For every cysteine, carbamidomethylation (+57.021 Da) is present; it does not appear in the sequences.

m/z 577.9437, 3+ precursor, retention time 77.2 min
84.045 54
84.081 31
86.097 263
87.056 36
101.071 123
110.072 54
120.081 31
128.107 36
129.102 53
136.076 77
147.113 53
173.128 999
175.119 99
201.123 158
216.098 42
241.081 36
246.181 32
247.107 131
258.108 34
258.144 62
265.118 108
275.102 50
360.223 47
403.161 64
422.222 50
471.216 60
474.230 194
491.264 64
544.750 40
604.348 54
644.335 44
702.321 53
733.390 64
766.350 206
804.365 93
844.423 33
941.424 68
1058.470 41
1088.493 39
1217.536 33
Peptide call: SIGASVEFHCAVPSDR
Match probability: 99%
Also possible: none close
Modified residues: only the fixed ones | Calculated mass: 1730.8046 Da | Error: +2.7 ppm | Intensity explained: 66% | Cleavages seen: 9 of 15 | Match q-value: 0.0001 | Protein match: Basement membrane-specific heparan sulfate proteoglycan core protein (HSPG2, P98160) | Observed mass: 1730.809 Da
Fragment matches: [(84.045, "E-H2O immonium"), (86.097, "L/I immonium"), (110.072, "H immonium"), (120.081, "F immonium"), (173.128, "a2"), (175.119, "y1"), (201.123, "b2"), (216.098, "internal-GAS"), (258.144, "b3"), (471.216, "y8++"), (474.230, "y4"), (544.750, "b10++"), (702.321, "y12++"), (766.350, "y14++"), (804.365, "y7"), (941.424, "y8"), (1217.536, "y10")]
Likely interfering peptide: EYQELMNVK (2+, m/z 577.28): y1 147.113, y2 246.181, y3 360.223, y4 491.264, y5 604.348, y6 733.390

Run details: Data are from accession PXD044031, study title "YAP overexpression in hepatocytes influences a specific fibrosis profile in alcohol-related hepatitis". Species: Homo sapiens. Proteolysis: trypsin. Mass spectrometer Q Exactive Plus, fragmentation HCD.